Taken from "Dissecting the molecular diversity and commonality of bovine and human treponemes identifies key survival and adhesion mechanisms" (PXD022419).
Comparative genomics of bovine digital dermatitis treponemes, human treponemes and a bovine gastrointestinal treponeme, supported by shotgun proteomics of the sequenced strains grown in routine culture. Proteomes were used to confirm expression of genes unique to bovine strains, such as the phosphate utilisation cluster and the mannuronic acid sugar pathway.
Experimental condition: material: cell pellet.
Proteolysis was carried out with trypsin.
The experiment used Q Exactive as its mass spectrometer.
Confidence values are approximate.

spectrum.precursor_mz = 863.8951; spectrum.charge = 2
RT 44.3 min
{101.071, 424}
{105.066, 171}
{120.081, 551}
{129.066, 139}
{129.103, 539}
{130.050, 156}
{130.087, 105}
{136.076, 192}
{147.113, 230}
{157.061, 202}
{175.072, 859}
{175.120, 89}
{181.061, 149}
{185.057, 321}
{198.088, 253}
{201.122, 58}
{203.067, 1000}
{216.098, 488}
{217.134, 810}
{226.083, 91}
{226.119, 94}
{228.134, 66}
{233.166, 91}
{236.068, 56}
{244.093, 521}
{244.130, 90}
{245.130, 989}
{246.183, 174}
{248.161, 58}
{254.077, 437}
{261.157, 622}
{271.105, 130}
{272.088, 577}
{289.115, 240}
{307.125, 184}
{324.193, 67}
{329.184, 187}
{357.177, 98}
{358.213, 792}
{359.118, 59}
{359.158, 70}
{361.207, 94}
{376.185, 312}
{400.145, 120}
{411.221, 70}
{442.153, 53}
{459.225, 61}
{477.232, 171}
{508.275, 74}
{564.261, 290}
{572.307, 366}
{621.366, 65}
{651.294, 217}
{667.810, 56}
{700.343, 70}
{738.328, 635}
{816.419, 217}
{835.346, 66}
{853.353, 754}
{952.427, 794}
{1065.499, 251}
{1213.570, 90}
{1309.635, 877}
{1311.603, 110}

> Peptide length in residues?
The peptide is 16 residues long.

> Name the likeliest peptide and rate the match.
DSSQPFLVDSSSTDNK
Certainty: 0.99

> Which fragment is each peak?
y1 +K (147.113), y2 +N (261.157), y3 +D (376.185), y4 +T (477.232), y5 +S (564.261), y6 +S (651.294), y7 +S (738.328), y8 +D (853.353), y9 +V (952.427), y10 +L (1065.499), y12 +PF (1309.635), b2 +DS (203.067), y1-H2O (129.103), y1-NH3 (130.087), y2-NH3 (244.130), y3-NH3 (359.158), y4-H2O (459.225), y8-H2O (835.346), b2-H2O (185.057), b3-H2O (272.088), b4-H2O (400.145), a2 (175.072), SQ-H2O internal (198.088), SQ internal (216.098), PF-CO internal (217.134), QP internal (226.119), PF internal (245.130), PFL internal (358.213), PFLVD internal (572.307), immonium Q (101.071), immonium F (120.081)

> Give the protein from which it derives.
AMP-dependent synthetase/ligase domain-containing protein (HMPREF9195_00713, A0AA87NSS9, Treponema medium), residues 15 to 30.

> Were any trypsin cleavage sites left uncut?
Zero.

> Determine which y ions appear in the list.
y1, y2, y3, y4, y5, y6, y7, y8, y9, y10 and y12.

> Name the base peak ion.
m/z 203.067 is identified as b2, representing the first 2 residues (DS), charge 1+.